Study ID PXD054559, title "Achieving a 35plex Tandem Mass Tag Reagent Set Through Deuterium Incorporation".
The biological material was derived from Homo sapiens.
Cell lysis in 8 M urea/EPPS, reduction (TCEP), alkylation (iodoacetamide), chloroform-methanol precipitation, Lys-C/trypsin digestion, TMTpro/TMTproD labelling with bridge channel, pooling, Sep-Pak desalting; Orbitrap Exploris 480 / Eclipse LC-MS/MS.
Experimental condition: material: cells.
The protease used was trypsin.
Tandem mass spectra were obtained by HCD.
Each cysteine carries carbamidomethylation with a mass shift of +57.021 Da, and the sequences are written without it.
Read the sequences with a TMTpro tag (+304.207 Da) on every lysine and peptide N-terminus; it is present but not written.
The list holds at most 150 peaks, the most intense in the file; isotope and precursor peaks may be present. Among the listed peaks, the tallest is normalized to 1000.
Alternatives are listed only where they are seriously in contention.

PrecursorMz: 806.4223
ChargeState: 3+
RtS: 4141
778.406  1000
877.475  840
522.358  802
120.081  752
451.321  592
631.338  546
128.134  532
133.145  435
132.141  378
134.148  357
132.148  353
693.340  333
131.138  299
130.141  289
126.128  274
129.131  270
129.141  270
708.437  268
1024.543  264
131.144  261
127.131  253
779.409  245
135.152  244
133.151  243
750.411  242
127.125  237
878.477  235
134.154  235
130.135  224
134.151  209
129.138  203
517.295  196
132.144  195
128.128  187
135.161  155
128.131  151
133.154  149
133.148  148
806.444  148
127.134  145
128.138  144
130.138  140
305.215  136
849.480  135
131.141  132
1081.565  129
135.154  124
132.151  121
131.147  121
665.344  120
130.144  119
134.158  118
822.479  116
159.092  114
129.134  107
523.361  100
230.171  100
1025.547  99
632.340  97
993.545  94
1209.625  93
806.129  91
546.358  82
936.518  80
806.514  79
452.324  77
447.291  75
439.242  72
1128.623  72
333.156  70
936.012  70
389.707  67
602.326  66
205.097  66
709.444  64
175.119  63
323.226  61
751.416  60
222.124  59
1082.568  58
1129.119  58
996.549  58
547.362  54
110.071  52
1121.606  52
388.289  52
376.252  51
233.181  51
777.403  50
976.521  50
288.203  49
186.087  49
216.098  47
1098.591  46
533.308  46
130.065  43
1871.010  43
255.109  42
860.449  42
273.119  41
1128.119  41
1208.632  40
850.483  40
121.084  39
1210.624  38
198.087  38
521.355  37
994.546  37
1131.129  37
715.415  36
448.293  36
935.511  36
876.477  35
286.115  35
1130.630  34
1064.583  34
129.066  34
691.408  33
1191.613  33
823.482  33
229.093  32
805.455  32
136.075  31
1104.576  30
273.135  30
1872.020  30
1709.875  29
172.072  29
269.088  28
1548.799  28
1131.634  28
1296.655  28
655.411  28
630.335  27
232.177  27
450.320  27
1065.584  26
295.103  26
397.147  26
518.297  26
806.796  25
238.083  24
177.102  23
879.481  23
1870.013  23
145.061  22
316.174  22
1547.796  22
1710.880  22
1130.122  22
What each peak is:
y1 451.321
y2 522.358
y3 708.437
y4 822.479
y6 993.545
y7 1064.583
y8 1121.606
y9 1208.632
b2 517.295
b3 631.338
b4 778.406
b5 877.475
b6 1024.543
b7 1081.565
b8 1209.625
b9 1296.655
y3-NH3 691.408
y6-NH3 976.521
y8-NH3 1104.576
b5-NH3 860.449
b8-H2O 1191.613
a4 750.411
a5 849.480
a6 996.549
internal GA 129.066
internal SG 145.061
internal GN 172.072
internal FG-CO 177.102
internal GQ 186.087
internal QS-H2O 198.087
internal FG 205.097
internal QS 216.098
internal NN 229.093
internal GQS-H2O 255.109
internal GQS 273.119
internal GNN 286.115
internal FGQ 333.156
immonium F 120.081
immonium W 159.092
tag ion 305.215
reporter ion 126.128
reporter ion 127.125
reporter ion 127.131
reporter ion 127.134
reporter ion 128.128
reporter ion 128.131
reporter ion 128.134
reporter ion 128.138
reporter ion 129.131
reporter ion 129.134
reporter ion 129.138
reporter ion 129.141
reporter ion 130.135
reporter ion 130.138
reporter ion 130.141
reporter ion 130.144
reporter ion 131.138
reporter ion 131.141
reporter ion 131.144
reporter ion 131.147
reporter ion 132.141
reporter ion 132.144
reporter ion 132.148
reporter ion 132.151
reporter ion 133.145
reporter ion 133.148
reporter ion 133.151
reporter ion 133.154
reporter ion 134.148
reporter ion 134.151
reporter ion 134.154
reporter ion 134.158
reporter ion 135.152
reporter ion 135.154
reporter ion 135.161
immonium F M+1 121.084
y1 M+1 452.324
b2 M+1 518.297
y2 M+1 523.361
b3 M+1 632.340
y3 M+1 709.444
a4 M+1 751.416
b4 M+1 779.409
y4 M+1 823.482
a5 M+1 850.483
b5 M+1 878.477
b5 M+2 879.481
y6 M+1 994.546
b6 M+1 1025.547
y7 M+1 1065.584
b7 M+1 1082.568
b8 M+1 1210.624
Ranking:
1. PDNFVFGQSGAGNNWAK (prob. 0.99)
PTMs: only the fixed ones
Molecular formula: C97[13C]14H163N25[15N]4O31
Calculated mass: 2416.2421 Da
Precursor mass error: +1.2 ppm
Bonds covered: 14 of 16
Order not shown by the fragments: P1-D2, G12-N13